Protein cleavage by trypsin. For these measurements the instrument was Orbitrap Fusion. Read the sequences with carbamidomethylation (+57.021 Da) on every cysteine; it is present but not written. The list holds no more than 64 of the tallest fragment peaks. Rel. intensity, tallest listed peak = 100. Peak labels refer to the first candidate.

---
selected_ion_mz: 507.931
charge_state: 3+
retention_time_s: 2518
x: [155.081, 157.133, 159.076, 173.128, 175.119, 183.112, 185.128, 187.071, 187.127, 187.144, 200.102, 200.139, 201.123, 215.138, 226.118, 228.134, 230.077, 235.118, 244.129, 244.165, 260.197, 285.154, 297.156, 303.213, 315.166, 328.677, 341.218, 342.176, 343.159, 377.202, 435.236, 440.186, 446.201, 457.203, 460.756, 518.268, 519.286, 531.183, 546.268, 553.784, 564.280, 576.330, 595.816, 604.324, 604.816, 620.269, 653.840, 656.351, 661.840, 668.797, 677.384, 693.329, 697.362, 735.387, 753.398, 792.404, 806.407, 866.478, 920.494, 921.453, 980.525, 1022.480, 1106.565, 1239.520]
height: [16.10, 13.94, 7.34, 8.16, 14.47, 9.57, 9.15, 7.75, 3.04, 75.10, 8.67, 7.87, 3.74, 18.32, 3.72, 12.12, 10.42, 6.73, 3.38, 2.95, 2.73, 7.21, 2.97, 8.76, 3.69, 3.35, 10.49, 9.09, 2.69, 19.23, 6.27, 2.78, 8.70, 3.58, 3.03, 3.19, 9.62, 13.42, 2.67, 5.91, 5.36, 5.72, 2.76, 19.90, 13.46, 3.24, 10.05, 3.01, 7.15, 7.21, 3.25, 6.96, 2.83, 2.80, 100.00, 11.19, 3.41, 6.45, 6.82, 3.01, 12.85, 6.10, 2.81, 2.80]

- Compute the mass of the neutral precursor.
  Using (m/z − 1.00728) × 3, the mass is 1520.771 Da.

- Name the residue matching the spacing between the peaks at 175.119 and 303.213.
  The separation is 128.094, consistent with lysine (K) at residue mass 128.095.

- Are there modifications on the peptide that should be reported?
  No, none to report.

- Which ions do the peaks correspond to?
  {"175.12": "y1", "303.21": "y2", "519.29": "y4", "656.35": "y5", "328.68": "y5 2+", "753.40": "y6", "377.20": "y6 2+", "866.48": "y7", "980.53": "y8", "604.32": "y11 2+", "661.84": "y12 2+", "697.36": "y13 2+", "200.10": "b3", "735.39": "y6-H2O", "595.82": "y11-NH3 2+", "228.13": "int(GGL)", "230.08": "int(DGG)", "285.15": "int(GLN)", "341.22": "int(LNI)", "342.18": "int(GGLN)", "343.16": "int(DGGL)", "435.24": "int(IPHS)"}

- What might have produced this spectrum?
  GAADGGLNIPHSEKR
Est. probability: 99%
Could also be: n/a

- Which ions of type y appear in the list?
  y1, y2, y4, y5, y6, y7, y8, y11, y12 and y13.

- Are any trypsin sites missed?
  1 skipped, after K14.